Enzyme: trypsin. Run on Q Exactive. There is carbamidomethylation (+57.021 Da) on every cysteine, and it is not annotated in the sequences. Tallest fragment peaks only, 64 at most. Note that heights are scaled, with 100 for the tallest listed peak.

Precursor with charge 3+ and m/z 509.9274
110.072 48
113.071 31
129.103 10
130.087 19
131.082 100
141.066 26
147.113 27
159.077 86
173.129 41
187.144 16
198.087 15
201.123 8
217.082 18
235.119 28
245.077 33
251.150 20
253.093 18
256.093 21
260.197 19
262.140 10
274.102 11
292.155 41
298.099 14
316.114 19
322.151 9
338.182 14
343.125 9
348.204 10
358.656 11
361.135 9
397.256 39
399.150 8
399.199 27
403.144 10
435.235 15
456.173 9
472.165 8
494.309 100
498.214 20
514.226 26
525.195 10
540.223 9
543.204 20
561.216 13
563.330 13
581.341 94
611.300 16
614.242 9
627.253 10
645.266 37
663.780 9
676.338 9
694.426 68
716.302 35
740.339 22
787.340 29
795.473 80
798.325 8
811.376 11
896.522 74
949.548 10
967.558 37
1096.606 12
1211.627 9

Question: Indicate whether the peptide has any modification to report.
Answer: No modification to report.

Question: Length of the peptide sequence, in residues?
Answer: 15 residues.

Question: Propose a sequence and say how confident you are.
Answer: ASGTDEATTLSPHIK (confidence 99%)

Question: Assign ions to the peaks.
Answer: 131.082 a2, 494.309 y4, 581.341 y5, 159.077 b2, 795.473 y7, 896.522 y8, 694.426 y6, 110.072 H immonium, 397.256 y3, 967.558 y9, 245.077 internal DE, 235.119 internal PH, 147.113 y1, 141.066 b2-H2O, 256.093 internal GTD-H2O, 543.204 b6-H2O, 251.150 internal HI, 316.114 internal DEA, 130.087 y1-NH3, 260.197 y2, 217.082 internal TD, 198.087 b3-H2O, 435.235 internal LSPH, 298.099 internal DEA-H2O, 563.330 y5-H2O, 561.216 b6, 1096.606 y10, 274.102 internal GTD, 348.204 internal PHI, 949.548 y9-H2O, 129.103 y1-H2O, 403.144 internal GTDE, 361.135 internal SGTD, 322.151 internal SPH, 614.242 b7-H2O, 1211.627 y11
Likely also present: SIHCLEAAMDHDK [z=3] - 201.123 b2, 262.140 y2, 338.182 b3, 399.199 y3, 498.214 b4, 514.226 y4, 611.300 b5, 645.266 y5, 716.302 y6, 740.339 b6, 787.340 y7, 811.376 b7